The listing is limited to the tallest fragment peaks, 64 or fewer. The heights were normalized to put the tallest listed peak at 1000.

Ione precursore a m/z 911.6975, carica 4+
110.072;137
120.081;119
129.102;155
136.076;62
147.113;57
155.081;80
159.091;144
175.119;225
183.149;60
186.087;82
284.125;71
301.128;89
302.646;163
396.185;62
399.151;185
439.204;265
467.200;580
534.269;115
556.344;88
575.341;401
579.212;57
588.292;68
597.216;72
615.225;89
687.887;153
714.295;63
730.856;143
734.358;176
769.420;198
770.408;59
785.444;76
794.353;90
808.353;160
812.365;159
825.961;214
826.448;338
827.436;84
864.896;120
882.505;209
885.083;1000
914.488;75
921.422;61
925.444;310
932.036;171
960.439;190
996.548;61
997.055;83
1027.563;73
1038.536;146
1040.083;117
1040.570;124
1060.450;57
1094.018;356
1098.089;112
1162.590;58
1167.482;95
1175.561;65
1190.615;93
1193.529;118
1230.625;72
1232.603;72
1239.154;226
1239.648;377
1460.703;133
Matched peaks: 175.119 -> y1 | 575.341 -> y4 | 687.887 -> y11^2 | 769.420 -> y12^2 | 825.961 -> y13^2 | 882.505 -> y14^2 | 932.036 -> y15^2 | 996.548 -> y16^2 | 1040.083 -> y17^2 | 1190.615 -> y20^2 | 1239.154 -> y21^2 | 826.448 -> y21^3 | 301.128 -> b2 | 579.212 -> b4 | 1167.482 -> b11 | 1230.625 -> y21-NH3^2 | 284.125 -> internal PGE | 399.151 -> internal PGED | 615.225 -> internal PGEDSE | 120.081 -> imm(F) | 136.076 -> imm(Y) | 159.091 -> imm(W) | 997.055 -> y16^2+i | 1239.648 -> y21^2+i
Candidate: WNYDGSSTGQAPGEDSEVILYPQAIFKDPFRR
Assignment confidence: 0.90
PTMs: none
Matched intensity: 39%
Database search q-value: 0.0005
Residues the ladder does not order: W1-N2, Y3-D4, G5-A11, G13-D15, P22-D28, P29-R31

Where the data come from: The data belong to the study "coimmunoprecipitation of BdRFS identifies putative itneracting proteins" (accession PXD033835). The sample originates from Brachypodium distachyon. The sample: material: leaf; health: healthy; extract: co-immunoprecipitation eluate, in-gel trypsin digest. Protease used: trypsin. The fragmentation method was HCD, and the measurements were made on Q Exactive HF.